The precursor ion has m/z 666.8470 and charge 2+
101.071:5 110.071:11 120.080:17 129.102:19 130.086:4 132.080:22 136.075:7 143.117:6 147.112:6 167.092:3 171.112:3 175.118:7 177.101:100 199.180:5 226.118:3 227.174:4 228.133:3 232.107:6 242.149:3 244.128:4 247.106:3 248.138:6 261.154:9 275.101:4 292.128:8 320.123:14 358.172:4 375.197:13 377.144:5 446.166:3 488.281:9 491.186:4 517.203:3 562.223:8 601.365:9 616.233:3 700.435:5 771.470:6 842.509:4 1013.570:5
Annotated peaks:
147.112	y1
261.154	y2
375.197	y3
488.281	y4
601.365	y5
700.435	y6
771.470	y7
842.509	y8
1013.570	y10
320.123	b2
377.144	b3
491.186	b4
562.223	b5
129.102	y1-H2O
130.086	y1-NH3
244.128	y2-NH3
358.172	y3-NH3
616.233	b6-NH3
177.101	a1
292.128	a2
143.117	internal AV-CO
171.112	internal AV
199.180	internal LL-CO
227.174	internal LL
228.133	internal LN
242.149	internal AAV
120.080	imm(F)
Candidate sequences:
1. (+57.02)-FDGNAAVLLNNK, 0.70
Neutral mass: 1331.679 Da

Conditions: Digestion enzyme: trypsin. Fragmentation: HCD; instrument: Q Exactive HF.